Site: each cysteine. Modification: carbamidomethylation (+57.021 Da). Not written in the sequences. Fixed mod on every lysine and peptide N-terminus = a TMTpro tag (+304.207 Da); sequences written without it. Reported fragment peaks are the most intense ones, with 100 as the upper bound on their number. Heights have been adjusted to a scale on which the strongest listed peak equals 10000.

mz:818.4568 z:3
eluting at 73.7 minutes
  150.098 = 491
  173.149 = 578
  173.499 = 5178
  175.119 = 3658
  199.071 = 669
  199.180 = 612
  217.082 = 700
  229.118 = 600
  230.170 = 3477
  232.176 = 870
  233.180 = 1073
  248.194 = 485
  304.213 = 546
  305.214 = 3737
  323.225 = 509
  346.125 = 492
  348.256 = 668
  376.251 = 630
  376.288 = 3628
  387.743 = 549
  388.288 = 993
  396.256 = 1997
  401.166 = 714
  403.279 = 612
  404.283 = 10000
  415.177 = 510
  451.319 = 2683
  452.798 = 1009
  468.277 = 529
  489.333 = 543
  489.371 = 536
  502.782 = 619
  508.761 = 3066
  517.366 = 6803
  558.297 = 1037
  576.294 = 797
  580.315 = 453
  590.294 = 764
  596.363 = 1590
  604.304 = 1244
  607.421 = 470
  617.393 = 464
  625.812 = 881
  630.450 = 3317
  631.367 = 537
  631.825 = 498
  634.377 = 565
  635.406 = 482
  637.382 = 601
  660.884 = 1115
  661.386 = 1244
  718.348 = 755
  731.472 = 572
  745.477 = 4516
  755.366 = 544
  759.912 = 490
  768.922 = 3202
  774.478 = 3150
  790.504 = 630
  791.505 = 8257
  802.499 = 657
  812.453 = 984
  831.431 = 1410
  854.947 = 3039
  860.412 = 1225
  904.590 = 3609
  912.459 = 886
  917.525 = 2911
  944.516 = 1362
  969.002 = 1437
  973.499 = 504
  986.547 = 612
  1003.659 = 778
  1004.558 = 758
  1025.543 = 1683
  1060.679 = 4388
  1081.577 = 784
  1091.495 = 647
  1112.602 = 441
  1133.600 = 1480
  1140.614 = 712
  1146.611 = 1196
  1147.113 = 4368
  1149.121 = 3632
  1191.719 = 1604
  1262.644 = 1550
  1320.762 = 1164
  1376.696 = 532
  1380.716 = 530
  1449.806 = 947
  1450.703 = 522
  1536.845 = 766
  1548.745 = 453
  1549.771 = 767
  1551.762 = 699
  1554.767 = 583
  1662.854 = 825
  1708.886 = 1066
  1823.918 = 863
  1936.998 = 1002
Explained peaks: [(175.119, "y1 +R"), (607.421, "y2 +K"), (304.213, "y2 2+"), (791.505, "y4 +PS"), (396.256, "y4 2+"), (904.590, "y5 +I"), (452.798, "y5 2+"), (1003.659, "y6 +V"), (1060.679, "y7 +G"), (1191.719, "y8 +M"), (596.363, "y8 2+"), (1320.762, "y9 +E"), (660.884, "y9 2+"), (1449.806, "y10 +E"), (1536.845, "y11 +S"), (768.922, "y11 2+"), (1708.886, "y13 +GD"), (854.947, "y13 2+"), (1823.918, "y14 +D"), (912.459, "y14 2+"), (1936.998, "y15 +L"), (969.002, "y15 2+"), (1025.543, "y16 2+ +I"), (404.283, "b1 +V"), (517.366, "b2 +I"), (630.450, "b3 +L"), (745.477, "b4 +D"), (802.499, "b5 +G"), (917.525, "b6 +D"), (1004.558, "b7 +S"), (1133.600, "b8 +E"), (1262.644, "b9 +E"), (1450.703, "b11 +MG"), (1549.771, "b12 +V"), (1662.854, "b13 +I"), (774.478, "y4-NH3"), (387.743, "y4-NH3 2+"), (759.912, "y11-H2O 2+"), (986.547, "b7-H2O"), (376.288, "a1"), (489.371, "a2"), (812.453, "p-H2O 3+"), (199.071, "internal SE-H2O"), (217.082, "internal SE"), (229.118, "internal LD"), (346.125, "internal SEE"), (401.166, "internal LDGD"), (617.393, "internal PSK"), (305.214, "tag ion"), (661.386, "y9 2+ isotope")]
Putative peptide: VILDGDSEEMGVIPSKR (0.99)
Mods: only the fixed ones | Molecular formula: C94[13C]14H183N23[15N]4O34S | Monoisotopic mass: 2452.3493 Da | Cleavages seen: 15 of 16 | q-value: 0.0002 | Taxon: Rattus norvegicus | Order not shown by the fragments: P14-S15

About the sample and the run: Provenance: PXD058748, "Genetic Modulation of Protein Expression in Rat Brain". The sample was prepared from Rattus norvegicus. Conditions of this sample: material: whole brain. The enzyme used for digestion was trypsin. MS2 spectra: HCD, acquired on Orbitrap Fusion.